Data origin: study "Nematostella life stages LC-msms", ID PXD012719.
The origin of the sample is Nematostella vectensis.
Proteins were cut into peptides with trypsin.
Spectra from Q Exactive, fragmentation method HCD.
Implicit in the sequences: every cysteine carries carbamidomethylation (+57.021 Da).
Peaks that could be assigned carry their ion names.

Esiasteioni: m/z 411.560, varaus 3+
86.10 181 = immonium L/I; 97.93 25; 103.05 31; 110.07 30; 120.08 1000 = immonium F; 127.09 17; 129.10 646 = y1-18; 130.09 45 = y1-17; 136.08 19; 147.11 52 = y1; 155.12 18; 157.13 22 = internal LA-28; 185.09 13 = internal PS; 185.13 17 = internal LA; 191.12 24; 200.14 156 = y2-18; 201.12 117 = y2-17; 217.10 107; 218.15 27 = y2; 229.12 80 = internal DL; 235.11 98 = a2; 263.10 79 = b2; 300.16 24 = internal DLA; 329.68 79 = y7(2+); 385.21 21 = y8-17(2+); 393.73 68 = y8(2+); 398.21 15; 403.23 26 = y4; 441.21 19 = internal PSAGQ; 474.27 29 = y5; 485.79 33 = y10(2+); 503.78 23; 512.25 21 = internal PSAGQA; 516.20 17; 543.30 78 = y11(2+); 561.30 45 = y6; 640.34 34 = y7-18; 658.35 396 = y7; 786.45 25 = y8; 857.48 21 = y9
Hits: {"FDLAKPSAGQAK": "99%"}
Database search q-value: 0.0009
Source protein: alpha-L-fucosidase (NEMVEDRAFT_v1g203311, A7RWS4)
Protein's organism: Nematostella vectensis
Precursor neutral mass: 1231.658 Da